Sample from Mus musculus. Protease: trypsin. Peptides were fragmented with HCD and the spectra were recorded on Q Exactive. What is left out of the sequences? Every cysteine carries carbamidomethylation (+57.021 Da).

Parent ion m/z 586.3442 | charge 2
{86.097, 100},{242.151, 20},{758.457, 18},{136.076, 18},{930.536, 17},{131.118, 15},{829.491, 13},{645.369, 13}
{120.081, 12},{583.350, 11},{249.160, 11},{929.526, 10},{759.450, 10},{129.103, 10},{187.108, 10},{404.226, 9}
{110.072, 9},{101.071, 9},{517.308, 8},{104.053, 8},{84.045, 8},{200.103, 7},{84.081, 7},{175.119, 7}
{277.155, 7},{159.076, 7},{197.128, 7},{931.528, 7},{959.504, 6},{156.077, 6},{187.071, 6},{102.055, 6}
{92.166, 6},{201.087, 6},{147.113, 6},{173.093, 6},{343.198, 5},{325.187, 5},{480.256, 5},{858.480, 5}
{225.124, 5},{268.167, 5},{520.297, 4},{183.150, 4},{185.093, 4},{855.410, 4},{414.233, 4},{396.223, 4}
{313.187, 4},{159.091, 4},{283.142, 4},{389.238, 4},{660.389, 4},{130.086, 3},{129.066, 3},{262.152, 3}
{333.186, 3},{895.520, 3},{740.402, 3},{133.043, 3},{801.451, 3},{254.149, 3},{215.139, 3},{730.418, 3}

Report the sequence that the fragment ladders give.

The precursor m/z of 586.3442 at charge 2+ translates to a neutral mass of 1170.674 Da.

y series read C-terminus first; origin at water plus a proton (19.018):
y1 175.119: +156.101 = R
y2 262.152: +87.033 = S
y3 333.186: +71.034 = A
y4 404.226: +71.040 = A
y5 517.308: +113.082 = L/I
y6 645.369: +128.061 = Q
y7 758.457: +113.088 = L/I
y8 829.491: +71.034 = A
y9 930.536: +101.045 = T
Remainder from the last y ion to MH+: 241.15 = a gap that fits L/I + Q (order open)

Here is the b series, read from the N-terminus and starting from a proton (1.007):
b? 129.066: +128.059 = a gap that fits Q, or A + G (order open)
b? 242.151: +113.085 = L/I
b? 343.198: +101.047 = T
b? 414.233: +71.035 = A

Together the steps give (128.059 Da)LTALQLAASR, with each open stretch written as its mass. L = Leu or Ile.

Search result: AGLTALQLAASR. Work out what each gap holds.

AG weighs 128.059, for the gap of 128.059.
The peptide's calculated mass is 1170.672 Da.

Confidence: firm, 99%
Marked peaks:
Imm-Q-NH3	84.045
Imm-L/I	86.097
a2	101.071
b2	129.066
internal-AS	159.076
internal-TA	173.093
y1	175.119
internal-LT-H2O	197.128
internal-LT	215.139
b3	242.151
y2	262.152
internal-ALQ	313.187
b4-H2O	325.187
y3	333.186
b4	343.198
b5-H2O	396.223
y4	404.226
b5	414.233
y5	517.308
y6	645.369
y7	758.457
y8	829.491
y9	930.536